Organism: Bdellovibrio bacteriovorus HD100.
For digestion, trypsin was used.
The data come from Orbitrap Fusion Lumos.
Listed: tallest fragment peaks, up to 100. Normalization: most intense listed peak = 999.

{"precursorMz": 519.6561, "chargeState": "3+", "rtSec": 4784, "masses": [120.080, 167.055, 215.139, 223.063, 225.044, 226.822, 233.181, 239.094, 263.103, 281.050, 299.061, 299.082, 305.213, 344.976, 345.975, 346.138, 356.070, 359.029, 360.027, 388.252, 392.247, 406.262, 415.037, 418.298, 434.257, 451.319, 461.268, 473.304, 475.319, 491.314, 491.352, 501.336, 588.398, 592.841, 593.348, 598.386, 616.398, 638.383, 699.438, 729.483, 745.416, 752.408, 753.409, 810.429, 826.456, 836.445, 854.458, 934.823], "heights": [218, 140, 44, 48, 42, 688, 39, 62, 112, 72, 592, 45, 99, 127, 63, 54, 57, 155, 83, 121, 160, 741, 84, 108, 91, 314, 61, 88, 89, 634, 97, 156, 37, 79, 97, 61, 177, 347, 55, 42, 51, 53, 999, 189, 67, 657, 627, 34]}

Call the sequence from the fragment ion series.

The precursor sits at m/z 519.6561 with charge 3+, so the neutral mass is 1555.946 Da.

The y ladder begins at 19.018 (water plus a proton) and is read from the C-terminus:
y1 451.319: +432.301 = K(+304.21)
y2 598.386: +147.067 = F
y3 699.438: +101.052 = T
Step from the last y ion to MH+: 857.52 = an unassigned stretch

Here is the b series, read from the N-terminus and starting from a proton (1.007):
b1 406.262: +405.255 = T with the terminal +304.21
b3 616.398: +210.136 = possibly L/I + P (order not shown)
b4 729.483: +113.085 = L/I

Across the two ladders, b 729.483 to the complement of y 699.438: 129.04 = E

From these steps alone: [+304.2071]-T<210.136>LETFK[+304.2071]. L is written for L/I.

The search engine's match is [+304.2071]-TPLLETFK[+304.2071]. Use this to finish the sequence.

Gap 210.136 -> PL (210.137)
Calculated mass 1555.947 Da; observed 1555.946 Da.

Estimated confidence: very high, 99%
Marked peaks: immonium F = 120.080 | whole tag = 305.213 | b1 = 406.262 | y1 = 451.319 | a2 = 475.319 | a3 = 588.398 | y2 = 598.386 | b3 = 616.398 | y3 = 699.438 | b4 = 729.483